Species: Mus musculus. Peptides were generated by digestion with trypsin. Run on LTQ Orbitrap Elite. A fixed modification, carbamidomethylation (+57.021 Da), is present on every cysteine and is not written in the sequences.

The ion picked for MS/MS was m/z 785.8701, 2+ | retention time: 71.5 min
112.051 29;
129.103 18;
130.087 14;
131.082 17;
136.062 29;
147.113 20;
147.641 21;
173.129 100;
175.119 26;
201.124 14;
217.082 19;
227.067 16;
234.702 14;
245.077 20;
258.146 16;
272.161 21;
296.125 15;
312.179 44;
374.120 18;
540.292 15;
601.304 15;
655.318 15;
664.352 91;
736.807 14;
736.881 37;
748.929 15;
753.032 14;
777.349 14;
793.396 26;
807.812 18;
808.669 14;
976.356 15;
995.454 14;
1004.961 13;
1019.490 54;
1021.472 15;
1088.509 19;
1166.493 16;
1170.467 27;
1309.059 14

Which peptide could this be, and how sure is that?
- SALLS(ph)PEEPPASHR (confidence 0.99)

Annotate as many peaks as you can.
175.119 = y1 +R, 312.179 = y2 +H, 664.352 = y6, 793.396 = y7 +E, 1019.490 = y9 +PE, 272.161 = b3 +SAL, 1088.509 = y10-H3PO4, 601.304 = y11-H3PO4++, 131.082 = a2, 736.881 = p-H3PO4++, 777.349 = p-NH3++

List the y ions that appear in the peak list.
y1, y2, y6, y7 and y9.